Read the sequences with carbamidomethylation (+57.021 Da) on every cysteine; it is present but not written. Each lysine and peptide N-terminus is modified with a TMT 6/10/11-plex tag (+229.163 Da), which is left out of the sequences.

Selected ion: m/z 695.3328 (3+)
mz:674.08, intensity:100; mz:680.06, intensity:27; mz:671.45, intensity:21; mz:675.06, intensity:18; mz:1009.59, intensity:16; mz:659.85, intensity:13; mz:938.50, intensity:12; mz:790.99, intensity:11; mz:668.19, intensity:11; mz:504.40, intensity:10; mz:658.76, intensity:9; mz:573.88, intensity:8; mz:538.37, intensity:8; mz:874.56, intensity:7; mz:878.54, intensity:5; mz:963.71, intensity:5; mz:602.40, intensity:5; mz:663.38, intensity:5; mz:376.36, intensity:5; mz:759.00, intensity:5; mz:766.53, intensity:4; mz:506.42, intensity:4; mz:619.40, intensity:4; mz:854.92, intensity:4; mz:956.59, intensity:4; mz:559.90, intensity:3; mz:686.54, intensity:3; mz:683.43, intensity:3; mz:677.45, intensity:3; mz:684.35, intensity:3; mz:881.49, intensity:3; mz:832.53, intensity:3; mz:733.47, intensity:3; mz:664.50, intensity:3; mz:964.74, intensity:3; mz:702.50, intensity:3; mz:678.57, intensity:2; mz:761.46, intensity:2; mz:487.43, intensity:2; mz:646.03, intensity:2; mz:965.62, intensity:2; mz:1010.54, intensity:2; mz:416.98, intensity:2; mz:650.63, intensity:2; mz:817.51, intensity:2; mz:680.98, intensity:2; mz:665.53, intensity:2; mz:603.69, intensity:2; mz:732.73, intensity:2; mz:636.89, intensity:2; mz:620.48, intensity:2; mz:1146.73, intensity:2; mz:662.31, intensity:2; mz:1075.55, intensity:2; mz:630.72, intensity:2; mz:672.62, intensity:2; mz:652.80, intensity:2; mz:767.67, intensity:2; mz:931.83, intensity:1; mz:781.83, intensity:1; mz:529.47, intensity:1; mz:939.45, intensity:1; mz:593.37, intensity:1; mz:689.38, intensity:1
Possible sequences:
  DFTVS[+27.9949]AMHGDM[+15.9949]DQK [weak]
  DFT[+27.9949]VSAMHGDM[+15.9949]DQK [very weak]
Measured neutral mass: 2082.977 Da
Fragment annotation for the first candidate:
mz:674.08, intensity:100, ann:unassigned; mz:680.06, intensity:27, ann:unassigned; mz:671.45, intensity:21, ann:unassigned; mz:675.06, intensity:18, ann:unassigned; mz:1009.59, intensity:16, ann:b7; mz:659.85, intensity:13, ann:b10 2+; mz:938.50, intensity:12, ann:y6; mz:790.99, intensity:11, ann:b12 2+; mz:668.19, intensity:11, ann:unassigned; mz:504.40, intensity:10, ann:y2; mz:658.76, intensity:9, ann:unassigned; mz:573.88, intensity:8, ann:b8 2+; mz:538.37, intensity:8, ann:y7 2+; mz:874.56, intensity:7, ann:unassigned; mz:878.54, intensity:5, ann:b6; mz:963.71, intensity:5, ann:unassigned; mz:602.40, intensity:5, ann:unassigned; mz:663.38, intensity:5, ann:unassigned; mz:376.36, intensity:5, ann:y1; mz:759.00, intensity:5, ann:unassigned; mz:766.53, intensity:4, ann:y4; mz:506.42, intensity:4, ann:unassigned; mz:619.40, intensity:4, ann:y3; mz:854.92, intensity:4, ann:b13 2+; mz:956.59, intensity:4, ann:unassigned; mz:559.90, intensity:3, ann:unassigned; mz:686.54, intensity:3, ann:unassigned; mz:683.43, intensity:3, ann:unassigned; mz:677.45, intensity:3, ann:unassigned; mz:684.35, intensity:3, ann:unassigned; mz:881.49, intensity:3, ann:y5; mz:832.53, intensity:3, ann:unassigned; mz:733.47, intensity:3, ann:b11 2+; mz:664.50, intensity:3, ann:unassigned; mz:964.74, intensity:3, ann:unassigned; mz:702.50, intensity:3, ann:unassigned; mz:678.57, intensity:2, ann:unassigned; mz:761.46, intensity:2, ann:unassigned; mz:487.43, intensity:2, ann:y2-NH3; mz:646.03, intensity:2, ann:unassigned; mz:965.62, intensity:2, ann:unassigned; mz:1010.54, intensity:2, ann:b7 isotope; mz:416.98, intensity:2, ann:unassigned; mz:650.63, intensity:2, ann:unassigned; mz:817.51, intensity:2, ann:unassigned; mz:680.98, intensity:2, ann:unassigned; mz:665.53, intensity:2, ann:unassigned; mz:603.69, intensity:2, ann:unassigned; mz:732.73, intensity:2, ann:unassigned; mz:636.89, intensity:2, ann:unassigned; mz:620.48, intensity:2, ann:y3 isotope; mz:1146.73, intensity:2, ann:unassigned; mz:662.31, intensity:2, ann:unassigned; mz:1075.55, intensity:2, ann:y7; mz:630.72, intensity:2, ann:unassigned; mz:672.62, intensity:2, ann:unassigned; mz:652.80, intensity:2, ann:unassigned; mz:767.67, intensity:2, ann:y4 isotope; mz:931.83, intensity:1, ann:unassigned; mz:781.83, intensity:1, ann:unassigned; mz:529.47, intensity:1, ann:unassigned; mz:939.45, intensity:1, ann:y6 isotope; mz:593.37, intensity:1, ann:unassigned; mz:689.38, intensity:1, ann:unassigned

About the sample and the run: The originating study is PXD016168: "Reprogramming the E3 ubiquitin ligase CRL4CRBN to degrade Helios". Sampled organism(s): Homo sapiens. Urea lysis, reduction/alkylation, methanol/chloroform precipitation, LysC/trypsin digestion, TMT 11-plex labelling, high-pH reversed-phase fractionation into 24 pooled fractions; nanoLC 190 min gradient on Orbitrap Fusion Lumos. The sample: run type: fraction series; strain: Jurkat; material: cells; health: T-cell acute lymphoblastic leukemia cell line; time: 4 hours; tmt channels: vehicle (DMSO) x3, ALV1 1 µM, ALV2 1 µM; fraction: 11. Proteins were proteolysed with trypsin. Tandem mass spectra were obtained on Orbitrap Fusion Lumos by means of CID fragmentation. Expect fragment mass errors of up to 0.5 m/z.